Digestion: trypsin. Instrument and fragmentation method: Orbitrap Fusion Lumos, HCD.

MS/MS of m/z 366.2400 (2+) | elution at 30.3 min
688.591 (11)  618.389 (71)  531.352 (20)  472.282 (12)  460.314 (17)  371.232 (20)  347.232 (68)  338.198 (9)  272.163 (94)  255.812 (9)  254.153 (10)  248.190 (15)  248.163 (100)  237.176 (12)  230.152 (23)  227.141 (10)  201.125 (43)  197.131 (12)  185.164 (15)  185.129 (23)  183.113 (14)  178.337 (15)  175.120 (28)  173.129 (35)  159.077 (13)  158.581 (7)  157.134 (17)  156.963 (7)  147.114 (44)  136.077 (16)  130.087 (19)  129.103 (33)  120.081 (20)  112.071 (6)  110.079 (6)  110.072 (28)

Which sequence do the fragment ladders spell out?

In neutral form, the 2+ precursor at m/z 366.2400 has a mass of 730.465 Da.

y ladder as read from the C-terminus, with water plus a proton (19.018) as the base:
y1 147.114: +128.096 = K
y2 248.163: +101.049 = T
y3 347.232: +99.069 = V
y4 460.314: +113.082 = L/I
y5 531.352: +71.038 = A
y6 618.389: +87.037 = S
What is left from the last y ion to MH+: 113.08 = L/I

The b ions, taken from the N-terminus, build up from a proton (1.007):
b2 201.125: +200.118 = perhaps L/I + S, or T + V (order unknown)
b3 272.163: +71.038 = A

The match is the peptide ISAIVTK. Its calculated mass is 730.459 Da. The masses do not tell L from I, so that choice is not read from the ladders.

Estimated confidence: confident
Fragment matches: y(1) +K 147.114 | y(2) +T 248.163 | y(3) +V 347.232 | y(4) +I 460.314 | y(5) +A 531.352 | y(6) +S 618.389 | b(2) +IS 201.125 | b(3) +A 272.163 | y(1)-H2O 129.103 | y(1)-NH3 130.087 | y(2)-H2O 230.152 | b(2)-H2O 183.113 | b(3)-H2O 254.153 | a(2) 173.129 | int AI-CO 157.134 | int SA 159.077 | int AI 185.129 | int SAIV 371.232